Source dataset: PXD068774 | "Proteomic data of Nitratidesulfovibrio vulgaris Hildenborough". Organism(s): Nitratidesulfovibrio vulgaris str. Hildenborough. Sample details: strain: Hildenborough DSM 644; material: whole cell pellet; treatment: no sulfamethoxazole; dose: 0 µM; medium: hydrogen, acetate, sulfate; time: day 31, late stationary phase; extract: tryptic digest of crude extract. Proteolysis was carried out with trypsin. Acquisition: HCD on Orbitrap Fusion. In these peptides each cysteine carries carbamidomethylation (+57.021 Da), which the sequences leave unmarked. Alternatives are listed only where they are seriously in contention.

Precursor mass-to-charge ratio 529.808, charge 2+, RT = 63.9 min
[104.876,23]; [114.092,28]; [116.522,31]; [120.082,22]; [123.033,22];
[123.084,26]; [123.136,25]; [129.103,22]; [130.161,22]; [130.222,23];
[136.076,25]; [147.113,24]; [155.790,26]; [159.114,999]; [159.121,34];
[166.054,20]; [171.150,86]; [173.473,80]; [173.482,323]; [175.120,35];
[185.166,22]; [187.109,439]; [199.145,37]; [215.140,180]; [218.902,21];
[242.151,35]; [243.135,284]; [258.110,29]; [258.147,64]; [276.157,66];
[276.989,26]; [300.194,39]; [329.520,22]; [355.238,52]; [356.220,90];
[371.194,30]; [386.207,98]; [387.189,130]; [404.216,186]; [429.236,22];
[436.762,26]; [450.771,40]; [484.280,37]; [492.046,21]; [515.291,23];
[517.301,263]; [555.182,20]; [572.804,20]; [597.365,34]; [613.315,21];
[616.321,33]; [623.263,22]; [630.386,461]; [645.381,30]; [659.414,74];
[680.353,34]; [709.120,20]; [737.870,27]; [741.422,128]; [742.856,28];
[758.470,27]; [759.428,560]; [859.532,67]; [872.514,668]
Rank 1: SVIELLQEK
Confidence: near certain, 99%
Other candidates: none close
Chemical formula: C47H83N11O16; Theoretical neutral mass: 1057.6019 Da; Explained intensity: 76%; Bond coverage: 7 of 8; Source protein: Hydrogenase, iron-sulfur cluster-binding subunit, putative (DVU_2401, Q729F0); Measured neutral mass: 1057.601 Da; Residues whose order the peaks leave open: S1-V2
Explained peaks:
[104.876,23] <none>; [114.092,28] <none>; [116.522,31] <none>; [120.082,22] <none>; [123.033,22] <none>;
[123.084,26] <none>; [123.136,25] <none>; [129.103,22] <y1-18>; [130.161,22] <none>; [130.222,23] <none>;
[136.076,25] <none>; [147.113,24] <y1>; [155.790,26] <none>; [159.114,999] <a2>; [159.121,34] <none>;
[166.054,20] <none>; [171.150,86] <none>; [173.473,80] <none>; [173.482,323] <none>; [175.120,35] <none>;
[185.166,22] <none>; [187.109,439] <b2>; [199.145,37] <none>; [215.140,180] <int(IE-28)>; [218.902,21] <none>;
[242.151,35] <int(LQ)>; [243.135,284] <int(IE)>; [258.110,29] <int(QE)>; [258.147,64] <y2-18>; [276.157,66] <y2>;
[276.989,26] <none>; [300.194,39] <b3>; [329.520,22] <none>; [355.238,52] <int(LLQ)>; [356.220,90] <int(IEL)>;
[371.194,30] <int(LQE)>; [386.207,98] <y3-18>; [387.189,130] <y3-17>; [404.216,186] <y3>; [429.236,22] <b4>;
[436.762,26] <y7^2>; [450.771,40] <none>; [484.280,37] <int(ELLQ)>; [492.046,21] <none>; [515.291,23] <none>;
[517.301,263] <y4>; [555.182,20] <none>; [572.804,20] <none>; [597.365,34] <none>; [613.315,21] <none>;
[616.321,33] <none>; [623.263,22] <none>; [630.386,461] <y5>; [645.381,30] <none>; [659.414,74] <none>;
[680.353,34] <none>; [709.120,20] <none>; [737.870,27] <none>; [741.422,128] <y6-18>; [742.856,28] <none>;
[758.470,27] <none>; [759.428,560] <y6>; [859.532,67] <none>; [872.514,668] <y7>